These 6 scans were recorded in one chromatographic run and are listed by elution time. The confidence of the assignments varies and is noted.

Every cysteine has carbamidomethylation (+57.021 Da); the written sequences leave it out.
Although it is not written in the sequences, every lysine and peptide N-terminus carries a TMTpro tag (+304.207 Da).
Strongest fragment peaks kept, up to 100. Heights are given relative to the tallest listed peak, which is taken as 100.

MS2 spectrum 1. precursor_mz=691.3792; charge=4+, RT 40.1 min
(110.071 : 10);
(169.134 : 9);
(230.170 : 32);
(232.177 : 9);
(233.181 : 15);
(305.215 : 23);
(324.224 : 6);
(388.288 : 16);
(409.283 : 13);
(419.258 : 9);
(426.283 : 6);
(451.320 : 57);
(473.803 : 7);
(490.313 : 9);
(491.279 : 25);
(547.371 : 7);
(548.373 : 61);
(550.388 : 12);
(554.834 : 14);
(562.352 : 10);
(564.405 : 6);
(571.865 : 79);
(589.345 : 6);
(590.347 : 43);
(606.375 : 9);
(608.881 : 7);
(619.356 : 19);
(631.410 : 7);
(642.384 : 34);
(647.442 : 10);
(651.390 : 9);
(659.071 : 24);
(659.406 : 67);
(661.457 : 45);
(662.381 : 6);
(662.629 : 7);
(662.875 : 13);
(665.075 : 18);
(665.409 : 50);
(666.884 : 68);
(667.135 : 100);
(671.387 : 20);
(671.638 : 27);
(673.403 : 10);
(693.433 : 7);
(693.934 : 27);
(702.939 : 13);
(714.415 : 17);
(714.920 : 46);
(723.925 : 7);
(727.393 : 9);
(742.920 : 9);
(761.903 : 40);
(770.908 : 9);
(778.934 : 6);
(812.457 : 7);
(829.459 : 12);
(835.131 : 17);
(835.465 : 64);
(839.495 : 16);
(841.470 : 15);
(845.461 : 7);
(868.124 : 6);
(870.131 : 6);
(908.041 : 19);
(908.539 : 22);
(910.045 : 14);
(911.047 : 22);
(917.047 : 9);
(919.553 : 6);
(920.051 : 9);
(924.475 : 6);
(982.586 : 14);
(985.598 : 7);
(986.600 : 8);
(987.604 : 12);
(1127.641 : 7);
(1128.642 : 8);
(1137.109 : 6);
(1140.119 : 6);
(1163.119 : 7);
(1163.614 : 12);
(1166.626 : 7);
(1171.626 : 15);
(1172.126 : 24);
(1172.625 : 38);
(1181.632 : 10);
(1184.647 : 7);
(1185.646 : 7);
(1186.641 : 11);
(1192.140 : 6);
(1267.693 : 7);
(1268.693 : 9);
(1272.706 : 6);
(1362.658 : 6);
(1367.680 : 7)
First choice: NKQEESES[+79.9663]PVERPLK
Reliability: 0.99
Next best: none
Peak identities: 305.215 cleaved tag, 409.283 y4²⁺, 419.258 b1, 426.283 b2²⁺, 451.320 y1, 473.803 y5²⁺, 490.313 b3²⁺, 554.834 b4²⁺, 564.405 y2, 571.865 y7²⁺, 606.375 y8-H3PO4²⁺, 619.356 b5²⁺, 661.457 y3, 662.875 b6²⁺, 666.884 p-H3PO4⁴⁺, 667.135 p-H3PO4⁴⁺+i, 714.415 y10-H3PO4²⁺, 727.393 b7²⁺, 761.903 b8-H3PO4²⁺, 778.934 y11-H3PO4²⁺, 1163.614 y14-H2O²⁺, 1172.625 y14²⁺

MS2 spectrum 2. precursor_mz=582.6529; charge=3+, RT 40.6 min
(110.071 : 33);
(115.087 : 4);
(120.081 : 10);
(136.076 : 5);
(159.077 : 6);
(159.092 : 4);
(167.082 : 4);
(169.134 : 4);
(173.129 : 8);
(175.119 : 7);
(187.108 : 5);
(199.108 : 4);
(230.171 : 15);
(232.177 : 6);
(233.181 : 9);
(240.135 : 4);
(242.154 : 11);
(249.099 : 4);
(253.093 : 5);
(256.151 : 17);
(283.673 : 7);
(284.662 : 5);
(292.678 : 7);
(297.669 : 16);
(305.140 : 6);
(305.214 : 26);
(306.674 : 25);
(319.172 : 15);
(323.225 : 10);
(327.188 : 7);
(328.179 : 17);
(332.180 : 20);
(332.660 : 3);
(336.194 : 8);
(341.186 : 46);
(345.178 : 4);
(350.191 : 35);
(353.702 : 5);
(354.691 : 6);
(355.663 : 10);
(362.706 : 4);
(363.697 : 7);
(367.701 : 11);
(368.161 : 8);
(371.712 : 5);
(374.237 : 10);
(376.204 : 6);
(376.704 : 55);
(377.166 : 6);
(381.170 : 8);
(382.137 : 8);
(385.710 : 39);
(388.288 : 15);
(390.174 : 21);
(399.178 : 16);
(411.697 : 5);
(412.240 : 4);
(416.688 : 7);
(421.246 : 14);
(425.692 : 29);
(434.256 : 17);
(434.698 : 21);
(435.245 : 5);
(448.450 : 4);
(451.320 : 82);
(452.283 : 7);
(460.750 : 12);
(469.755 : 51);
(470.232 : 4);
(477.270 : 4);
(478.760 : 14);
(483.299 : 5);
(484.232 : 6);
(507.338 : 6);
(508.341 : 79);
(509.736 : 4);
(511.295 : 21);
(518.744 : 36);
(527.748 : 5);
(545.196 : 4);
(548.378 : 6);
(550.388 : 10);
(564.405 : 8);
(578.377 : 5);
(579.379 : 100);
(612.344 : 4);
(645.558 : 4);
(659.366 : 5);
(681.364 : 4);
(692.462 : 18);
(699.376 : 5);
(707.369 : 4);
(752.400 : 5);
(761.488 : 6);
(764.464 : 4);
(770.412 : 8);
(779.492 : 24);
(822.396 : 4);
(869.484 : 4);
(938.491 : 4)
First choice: S[+79.9663]HTSAVSIAGK
Reliability: 0.99
Next best: none
Peak identities: 110.071 imm H, 159.077 int. SA, 187.108 int. VS, 256.151 b2-H3PO4²⁺, 305.140 b2²⁺, 305.214 cleaved tag, 306.674 b3-H3PO4²⁺, 345.178 int. SAVS, 350.191 b4-H3PO4²⁺, 355.663 b3²⁺, 385.710 b5-H3PO4²⁺, 390.174 b4-H2O²⁺, 399.178 b4²⁺, 425.692 b5-H2O²⁺, 434.698 b5²⁺, 435.245 b6-H3PO4²⁺, 451.320 y1, 478.760 b7-H3PO4²⁺, 484.232 b6²⁺, 508.341 y2, 511.295 b2-H3PO4, 518.744 b7-H2O²⁺, 527.748 b7²⁺, 579.379 y3, 612.344 b3-H3PO4, 692.462 y4, 699.376 b4-H3PO4, 761.488 y5-H2O, 770.412 b5-H3PO4, 779.492 y5, 869.484 b6-H3PO4

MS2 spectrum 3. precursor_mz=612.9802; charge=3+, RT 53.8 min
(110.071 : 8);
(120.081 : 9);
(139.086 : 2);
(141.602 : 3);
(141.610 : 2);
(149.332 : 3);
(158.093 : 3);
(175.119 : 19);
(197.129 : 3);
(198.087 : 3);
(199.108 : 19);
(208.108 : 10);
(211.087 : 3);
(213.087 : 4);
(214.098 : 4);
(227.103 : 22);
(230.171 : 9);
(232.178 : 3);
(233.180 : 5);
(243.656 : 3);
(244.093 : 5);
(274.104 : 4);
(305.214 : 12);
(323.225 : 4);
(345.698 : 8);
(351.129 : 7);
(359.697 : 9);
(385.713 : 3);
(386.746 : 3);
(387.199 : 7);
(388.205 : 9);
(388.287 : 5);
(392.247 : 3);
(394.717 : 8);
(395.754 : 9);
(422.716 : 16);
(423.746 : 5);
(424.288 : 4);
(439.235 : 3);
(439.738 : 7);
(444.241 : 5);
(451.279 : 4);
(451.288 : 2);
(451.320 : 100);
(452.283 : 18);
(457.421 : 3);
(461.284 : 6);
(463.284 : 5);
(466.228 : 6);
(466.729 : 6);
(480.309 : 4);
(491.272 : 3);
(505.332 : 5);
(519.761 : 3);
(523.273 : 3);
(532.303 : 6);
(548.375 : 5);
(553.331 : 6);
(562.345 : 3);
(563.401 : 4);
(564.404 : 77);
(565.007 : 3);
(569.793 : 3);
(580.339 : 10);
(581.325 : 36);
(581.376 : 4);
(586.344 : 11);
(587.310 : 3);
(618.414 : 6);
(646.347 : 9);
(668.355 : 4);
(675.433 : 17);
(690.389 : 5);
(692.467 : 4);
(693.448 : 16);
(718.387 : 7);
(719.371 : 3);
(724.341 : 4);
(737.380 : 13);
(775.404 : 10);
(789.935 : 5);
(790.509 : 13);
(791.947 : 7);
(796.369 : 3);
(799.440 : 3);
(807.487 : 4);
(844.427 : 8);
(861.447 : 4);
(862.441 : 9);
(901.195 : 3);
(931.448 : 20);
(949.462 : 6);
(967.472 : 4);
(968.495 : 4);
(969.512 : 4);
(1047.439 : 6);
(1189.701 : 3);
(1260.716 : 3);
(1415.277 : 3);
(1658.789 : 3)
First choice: FESS[+79.9663]PDPELK
Reliability: 0.99
Next best: none
Peak identities: 120.081 imm F, 199.108 int. PE-CO, 213.087 int. PD, 227.103 int. PE, 305.214 cleaved tag, 386.746 y4-H2O²⁺, 395.754 y4²⁺, 424.288 a1, 451.320 y1, 452.283 b1, 553.331 a2, 564.404 y2, 581.325 b2, 668.355 b3, 675.433 y3-H2O, 693.448 y3, 737.380 b4-H3PO4, 949.462 b6-H3PO4, 1047.439 b6

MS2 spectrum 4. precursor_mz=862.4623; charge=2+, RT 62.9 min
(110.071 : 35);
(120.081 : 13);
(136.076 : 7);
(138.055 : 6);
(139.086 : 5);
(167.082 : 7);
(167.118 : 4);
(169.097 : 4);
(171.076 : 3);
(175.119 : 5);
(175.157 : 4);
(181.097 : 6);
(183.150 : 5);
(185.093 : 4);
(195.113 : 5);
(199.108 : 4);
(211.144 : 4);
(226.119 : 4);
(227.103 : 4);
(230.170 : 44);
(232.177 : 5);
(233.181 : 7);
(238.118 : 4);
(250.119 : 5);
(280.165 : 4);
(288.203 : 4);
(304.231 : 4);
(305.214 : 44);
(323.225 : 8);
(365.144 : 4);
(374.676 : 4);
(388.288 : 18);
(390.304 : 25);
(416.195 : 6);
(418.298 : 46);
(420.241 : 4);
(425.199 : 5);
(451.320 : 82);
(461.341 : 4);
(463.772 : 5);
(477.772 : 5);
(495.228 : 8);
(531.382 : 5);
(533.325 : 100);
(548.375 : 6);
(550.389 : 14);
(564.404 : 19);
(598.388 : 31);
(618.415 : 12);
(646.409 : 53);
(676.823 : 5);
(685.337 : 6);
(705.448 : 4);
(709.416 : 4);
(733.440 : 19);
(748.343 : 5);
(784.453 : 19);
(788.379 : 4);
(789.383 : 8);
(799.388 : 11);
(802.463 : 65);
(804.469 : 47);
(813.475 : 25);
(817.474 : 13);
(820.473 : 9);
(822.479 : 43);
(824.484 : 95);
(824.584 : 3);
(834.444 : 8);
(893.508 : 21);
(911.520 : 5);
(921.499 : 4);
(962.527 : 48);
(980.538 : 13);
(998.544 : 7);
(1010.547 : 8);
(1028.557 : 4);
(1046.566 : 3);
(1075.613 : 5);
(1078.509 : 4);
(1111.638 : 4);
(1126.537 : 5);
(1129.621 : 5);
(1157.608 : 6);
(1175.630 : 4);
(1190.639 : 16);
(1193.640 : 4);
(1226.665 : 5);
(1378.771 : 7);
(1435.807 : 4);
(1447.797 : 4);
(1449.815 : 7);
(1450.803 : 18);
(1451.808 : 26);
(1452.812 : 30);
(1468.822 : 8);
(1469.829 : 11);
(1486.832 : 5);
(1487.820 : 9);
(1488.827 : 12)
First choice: IDISS[+79.9663]PEFK
Reliability: 0.98
Next best: none
Peak identities: 120.081 imm F, 199.108 int. PE-CO, 227.103 int. PE, 305.214 cleaved tag, 390.304 a1, 418.298 b1, 451.320 y1, 533.325 b2, 598.388 y2, 618.415 a3, 646.409 b3, 705.448 a4, 709.416 y3-H2O, 733.440 b4, 802.463 b5-H3PO4, 813.475 p-H3PO4²⁺, 824.484 y4, 893.508 y5-H3PO4, 980.538 y6-H3PO4, 1028.557 b7-H3PO4, 1078.509 y6, 1126.537 b7, 1175.630 b8-H3PO4

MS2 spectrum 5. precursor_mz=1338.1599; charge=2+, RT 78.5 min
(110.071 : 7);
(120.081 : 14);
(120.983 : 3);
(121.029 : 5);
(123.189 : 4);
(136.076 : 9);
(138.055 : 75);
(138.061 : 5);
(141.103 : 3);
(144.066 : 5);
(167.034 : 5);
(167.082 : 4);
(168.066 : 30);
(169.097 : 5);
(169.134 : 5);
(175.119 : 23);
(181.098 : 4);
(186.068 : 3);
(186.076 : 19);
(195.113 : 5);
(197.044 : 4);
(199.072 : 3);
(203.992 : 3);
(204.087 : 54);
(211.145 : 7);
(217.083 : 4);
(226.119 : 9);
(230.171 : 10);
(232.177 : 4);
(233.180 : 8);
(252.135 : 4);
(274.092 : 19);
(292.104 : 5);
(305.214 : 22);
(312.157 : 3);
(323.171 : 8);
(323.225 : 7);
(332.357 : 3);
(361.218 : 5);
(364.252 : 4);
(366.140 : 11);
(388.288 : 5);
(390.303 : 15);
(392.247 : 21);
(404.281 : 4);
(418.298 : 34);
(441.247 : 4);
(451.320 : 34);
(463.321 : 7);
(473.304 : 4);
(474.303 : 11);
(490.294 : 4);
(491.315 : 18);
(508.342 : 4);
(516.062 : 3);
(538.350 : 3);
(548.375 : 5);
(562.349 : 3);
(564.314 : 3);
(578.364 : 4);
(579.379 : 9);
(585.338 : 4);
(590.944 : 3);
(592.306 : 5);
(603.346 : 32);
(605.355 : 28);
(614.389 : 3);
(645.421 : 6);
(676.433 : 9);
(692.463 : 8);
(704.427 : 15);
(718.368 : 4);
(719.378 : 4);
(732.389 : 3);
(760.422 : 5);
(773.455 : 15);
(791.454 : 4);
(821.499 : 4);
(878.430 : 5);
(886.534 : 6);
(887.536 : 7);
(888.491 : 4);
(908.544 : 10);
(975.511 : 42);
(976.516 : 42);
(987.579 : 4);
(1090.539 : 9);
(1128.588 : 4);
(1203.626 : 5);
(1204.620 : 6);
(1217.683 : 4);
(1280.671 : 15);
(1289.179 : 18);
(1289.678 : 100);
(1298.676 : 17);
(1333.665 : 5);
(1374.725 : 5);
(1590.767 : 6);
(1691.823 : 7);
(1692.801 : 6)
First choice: SVNVSLT[+79.9663]QEELDSGLDELSVR isolated at M+1
Reliability: 0.55
Next best: SVNVSLT[+79.9663]Q[+0.9840]EELDSGLDELSVR [0.30]; SVNVS[+79.9663]LTQEELDSGLDELSVR isolated at M+1 [0.15]
Peak identities, assuming the first: 175.119 y1, 305.214 cleaved tag, 361.218 y3, 364.252 a1, 392.247 b1, 463.321 a2, 473.304 b2-H2O, 474.303 y4, 491.315 b2, 585.338 y5-H2O, 603.346 y5, 605.355 b3, 676.433 a4, 704.427 b4, 718.368 y6, 773.455 b5-H2O, 791.454 b5, 886.534 b6-H2O, 887.536 b6-H2O+i, 975.511 y9, 976.516 y9+i, 987.579 b7-H3PO4, 1090.539 y10, 1203.626 y11, 1204.620 y11+i

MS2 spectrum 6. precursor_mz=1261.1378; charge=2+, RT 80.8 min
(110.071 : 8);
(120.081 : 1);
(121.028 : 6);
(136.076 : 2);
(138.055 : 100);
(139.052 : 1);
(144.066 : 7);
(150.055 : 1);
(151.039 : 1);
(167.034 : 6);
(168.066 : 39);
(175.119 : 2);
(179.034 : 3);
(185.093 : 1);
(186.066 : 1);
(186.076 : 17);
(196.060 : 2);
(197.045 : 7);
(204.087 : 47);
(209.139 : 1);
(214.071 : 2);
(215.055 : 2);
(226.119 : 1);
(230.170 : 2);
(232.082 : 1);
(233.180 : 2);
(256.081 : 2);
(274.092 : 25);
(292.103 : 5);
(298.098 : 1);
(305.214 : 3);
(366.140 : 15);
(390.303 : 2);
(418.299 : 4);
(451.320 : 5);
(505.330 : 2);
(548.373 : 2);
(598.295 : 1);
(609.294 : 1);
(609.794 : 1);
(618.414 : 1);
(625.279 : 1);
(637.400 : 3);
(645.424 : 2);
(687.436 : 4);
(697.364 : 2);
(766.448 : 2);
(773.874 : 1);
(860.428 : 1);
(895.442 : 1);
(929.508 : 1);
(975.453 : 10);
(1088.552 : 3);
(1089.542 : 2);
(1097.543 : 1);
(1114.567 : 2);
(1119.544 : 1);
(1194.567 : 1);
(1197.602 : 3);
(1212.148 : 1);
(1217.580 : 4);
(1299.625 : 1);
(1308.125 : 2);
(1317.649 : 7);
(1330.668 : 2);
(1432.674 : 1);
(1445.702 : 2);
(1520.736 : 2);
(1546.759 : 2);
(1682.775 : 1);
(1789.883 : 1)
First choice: ISLS[+79.9663]PFSTTDSAYEWK isolated at M+1
Reliability: 0.70
Next best: ISLSPFS[+79.9663]TTDSAYEWK isolated at M+1 [0.05]; something unlisted [0.25]
Peak identities, assuming the first: 120.081 imm F, 136.076 imm Y, 305.214 cleaved tag, 390.303 a1, 418.299 b1, 451.320 y1, 505.330 b2, 618.414 b3, 637.400 y2, 687.436 b4-H3PO4, 766.448 y3, 929.508 y4, 1520.736 b11

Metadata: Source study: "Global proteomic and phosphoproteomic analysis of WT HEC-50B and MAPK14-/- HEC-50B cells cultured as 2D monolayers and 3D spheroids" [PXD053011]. The sample was taken from Homo sapiens. The sample: strain: HEC-50B; material: cells; time: 12 days culture; extract: phosphopeptides (Fe-NTA enrichment); mixed conditions: wild type and MAPK14 knockout, 2D monolayer and 3D spheroid; fraction: 4. The proteins underwent trypsin digestion. The peptide ions were fragmented by HCD; the mass spectrometer was Orbitrap Exploris 480.